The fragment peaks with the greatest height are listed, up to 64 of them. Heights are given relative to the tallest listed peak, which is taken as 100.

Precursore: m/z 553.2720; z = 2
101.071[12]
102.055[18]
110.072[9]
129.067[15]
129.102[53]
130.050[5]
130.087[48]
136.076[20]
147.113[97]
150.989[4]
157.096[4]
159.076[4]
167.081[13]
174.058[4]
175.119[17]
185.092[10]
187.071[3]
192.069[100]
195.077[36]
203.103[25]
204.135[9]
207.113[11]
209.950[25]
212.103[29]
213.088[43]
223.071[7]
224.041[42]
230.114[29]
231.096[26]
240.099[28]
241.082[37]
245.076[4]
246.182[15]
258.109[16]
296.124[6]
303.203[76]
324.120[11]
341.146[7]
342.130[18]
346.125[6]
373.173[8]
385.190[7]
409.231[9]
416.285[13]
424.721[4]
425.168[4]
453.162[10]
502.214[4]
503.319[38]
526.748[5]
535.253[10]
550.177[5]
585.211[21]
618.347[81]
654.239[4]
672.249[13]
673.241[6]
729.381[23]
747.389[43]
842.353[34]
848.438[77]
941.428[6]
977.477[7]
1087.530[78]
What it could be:
  QETEDSIGVK	secure
Chemical formula: C45H76N12O20
Intensity explained: 64%
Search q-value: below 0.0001
Protein match: Probable 2-ketogluconate reductase (yvcT, O32264)
Protein positions: 184-193
Protein's organism: Bacillus subtilis
Residues the ladder does not order: none
Ions assigned:
- a1, 101.071
- imm. E, 102.055
- y1-H2O, 129.102
- y1-NH3, 130.087
- y1, 147.113
- int GV, 157.096
- int ET-CO, 203.103
- int ET-H2O, 213.088
- a2, 230.114
- int ET, 231.096
- b2-H2O, 240.099
- b2-NH3, 241.082
- int ED, 245.076
- y2, 246.182
- b2, 258.109
- y3, 303.203
- b3-H2O, 341.146
- b3-NH3, 342.130
- int TED, 346.125
- int DSIG, 373.173
- y4, 416.285
- y8++, 424.721
- y5, 503.319
- b5-H2O, 585.211
- y6, 618.347
- b6-H2O, 672.249
- y7-H2O, 729.381
- y7, 747.389
- b8-H2O, 842.353
- y8, 848.438
- b9-H2O, 941.428
- y9, 977.477

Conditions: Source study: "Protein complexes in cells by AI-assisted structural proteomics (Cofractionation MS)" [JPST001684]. The sample material stems from Bacillus subtilis subsp. subtilis str. 168. Recorded for this sample: strain: 168. Enzymatic digestion was performed using trypsin. Data acquired on Q Exactive.